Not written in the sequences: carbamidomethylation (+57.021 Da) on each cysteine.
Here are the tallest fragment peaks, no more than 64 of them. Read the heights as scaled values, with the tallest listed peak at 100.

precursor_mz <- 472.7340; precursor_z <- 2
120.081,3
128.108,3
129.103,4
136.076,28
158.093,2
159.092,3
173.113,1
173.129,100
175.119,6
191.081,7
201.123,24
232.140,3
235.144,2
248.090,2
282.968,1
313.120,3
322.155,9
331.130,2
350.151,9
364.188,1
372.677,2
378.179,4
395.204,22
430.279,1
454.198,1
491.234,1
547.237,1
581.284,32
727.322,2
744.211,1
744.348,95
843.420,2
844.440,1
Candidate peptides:
* TVYWYGR (99%)
PTMs: none; Calculated monoisotopic mass: 943.4552 Da; Precursor error: -1.9 ppm; Bonds covered: 6 of 6; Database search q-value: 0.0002; Observed mass: 943.453 Da; Residues the ladder does not order: none
Marked peaks: imm. Y = 136.076; y_1-NH3 = 158.093; imm. W = 159.092; a_2 = 173.129; y_1 = 175.119; b_2 = 201.123; y_2 = 232.140; int(YW-CO) = 322.155; int(YW) = 350.151; b_3 = 364.188; y_5++ = 372.677; y_3-NH3 = 378.179; y_3 = 395.204; y_4 = 581.284; y_5-NH3 = 727.322; y_5 = 744.348; y_6 = 843.420

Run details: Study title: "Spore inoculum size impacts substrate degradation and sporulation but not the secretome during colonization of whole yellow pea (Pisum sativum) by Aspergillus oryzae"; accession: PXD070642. The study covers Lathyrus oleraceus and Aspergillus oryzae RIB40. The protease used was trypsin. MS/MS acquired on Orbitrap Exploris 480.